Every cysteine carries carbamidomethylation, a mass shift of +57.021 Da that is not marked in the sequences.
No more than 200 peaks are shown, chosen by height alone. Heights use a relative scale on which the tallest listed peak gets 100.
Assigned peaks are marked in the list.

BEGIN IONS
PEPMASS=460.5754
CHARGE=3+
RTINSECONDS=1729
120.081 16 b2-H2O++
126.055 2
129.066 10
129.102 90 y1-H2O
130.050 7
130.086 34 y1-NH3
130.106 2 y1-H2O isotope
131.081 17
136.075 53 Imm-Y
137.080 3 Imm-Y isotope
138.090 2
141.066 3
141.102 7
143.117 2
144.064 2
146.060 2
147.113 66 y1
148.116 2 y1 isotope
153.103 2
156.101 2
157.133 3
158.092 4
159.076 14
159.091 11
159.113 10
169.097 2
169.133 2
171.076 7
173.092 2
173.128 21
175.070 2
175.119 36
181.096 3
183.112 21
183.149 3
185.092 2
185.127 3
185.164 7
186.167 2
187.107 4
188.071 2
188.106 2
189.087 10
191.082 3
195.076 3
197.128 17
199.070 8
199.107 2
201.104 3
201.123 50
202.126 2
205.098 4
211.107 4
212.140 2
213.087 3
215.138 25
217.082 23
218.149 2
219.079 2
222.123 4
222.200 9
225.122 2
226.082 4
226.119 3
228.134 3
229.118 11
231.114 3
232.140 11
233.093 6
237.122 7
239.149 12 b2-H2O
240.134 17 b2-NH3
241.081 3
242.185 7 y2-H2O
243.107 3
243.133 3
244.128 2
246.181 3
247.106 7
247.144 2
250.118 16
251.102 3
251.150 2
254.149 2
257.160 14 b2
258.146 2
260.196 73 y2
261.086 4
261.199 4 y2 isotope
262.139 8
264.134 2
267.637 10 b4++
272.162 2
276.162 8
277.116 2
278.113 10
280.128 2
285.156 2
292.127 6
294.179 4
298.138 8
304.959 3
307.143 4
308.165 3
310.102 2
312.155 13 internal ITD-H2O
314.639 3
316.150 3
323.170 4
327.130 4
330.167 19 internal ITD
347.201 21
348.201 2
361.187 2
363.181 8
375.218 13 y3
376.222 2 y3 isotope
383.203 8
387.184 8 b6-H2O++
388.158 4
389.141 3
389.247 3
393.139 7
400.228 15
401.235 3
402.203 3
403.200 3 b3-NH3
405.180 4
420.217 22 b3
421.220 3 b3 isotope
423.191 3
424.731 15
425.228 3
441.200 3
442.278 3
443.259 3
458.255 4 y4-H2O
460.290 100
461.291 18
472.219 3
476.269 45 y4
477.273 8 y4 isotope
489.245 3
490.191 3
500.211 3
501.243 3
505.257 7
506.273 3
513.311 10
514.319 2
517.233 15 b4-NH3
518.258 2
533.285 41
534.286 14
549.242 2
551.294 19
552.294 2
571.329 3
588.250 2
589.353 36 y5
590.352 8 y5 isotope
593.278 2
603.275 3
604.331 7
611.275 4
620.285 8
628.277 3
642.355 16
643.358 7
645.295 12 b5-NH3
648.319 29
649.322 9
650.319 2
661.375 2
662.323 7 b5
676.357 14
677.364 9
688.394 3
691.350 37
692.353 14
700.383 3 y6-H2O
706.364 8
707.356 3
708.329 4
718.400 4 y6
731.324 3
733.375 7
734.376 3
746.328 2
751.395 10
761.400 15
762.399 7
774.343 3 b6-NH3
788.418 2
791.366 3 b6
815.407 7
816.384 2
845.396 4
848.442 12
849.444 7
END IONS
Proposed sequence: KQYNQEITDLK
Chance of being right: 0.99
Lower-ranked matches: none
PTMs: none
Chemical formula: C60H98N16O21
Precursor error: -3.5 ppm
Bond coverage: 9 of 10
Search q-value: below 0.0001
Taxon: Mus musculus
Measured neutral mass: 1378.704 Da

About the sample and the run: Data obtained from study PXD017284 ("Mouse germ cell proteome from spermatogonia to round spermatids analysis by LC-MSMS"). Sample origin: Mus musculus. Sample conditions: material: male germ cells; time: round spermatids; fraction: fraction 1. The peptides result from digestion with trypsin. Acquisition: HCD on Q Exactive HF.